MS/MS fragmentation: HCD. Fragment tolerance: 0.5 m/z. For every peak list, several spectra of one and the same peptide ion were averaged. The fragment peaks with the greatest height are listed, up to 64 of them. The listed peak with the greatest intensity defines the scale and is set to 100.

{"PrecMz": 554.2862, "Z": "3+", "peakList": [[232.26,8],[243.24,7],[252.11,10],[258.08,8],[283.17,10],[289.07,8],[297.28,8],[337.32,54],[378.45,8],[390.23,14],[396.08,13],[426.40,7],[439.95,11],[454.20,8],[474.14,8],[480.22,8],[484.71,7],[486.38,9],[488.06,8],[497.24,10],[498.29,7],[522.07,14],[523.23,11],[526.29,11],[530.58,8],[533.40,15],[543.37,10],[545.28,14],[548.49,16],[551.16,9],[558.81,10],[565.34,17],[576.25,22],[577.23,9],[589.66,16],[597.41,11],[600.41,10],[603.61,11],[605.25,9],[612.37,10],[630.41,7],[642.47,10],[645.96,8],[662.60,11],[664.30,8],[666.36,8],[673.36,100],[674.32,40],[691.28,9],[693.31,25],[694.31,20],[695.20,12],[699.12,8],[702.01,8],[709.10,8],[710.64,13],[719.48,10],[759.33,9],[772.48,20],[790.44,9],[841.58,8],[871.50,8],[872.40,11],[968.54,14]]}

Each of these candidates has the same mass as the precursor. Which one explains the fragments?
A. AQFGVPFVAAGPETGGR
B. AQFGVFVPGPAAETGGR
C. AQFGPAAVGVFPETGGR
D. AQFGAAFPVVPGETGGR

Choose D, AQFGAAFPVVPGETGGR. Ion matches (b and y): 6 for A, 3 for B, 4 for C and 12 for D.

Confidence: very strong, 99%
Annotation:
y7	673.36
y7²⁺	337.32
y7 iso1	674.32
b7	693.31
y6	576.25
y8	772.48
precursor-H2O³⁺	548.49
y10	968.54
y4	390.23
b11²⁺	543.37
y6 iso1	577.23
b8	790.44
y2	232.26
y10²⁺	484.71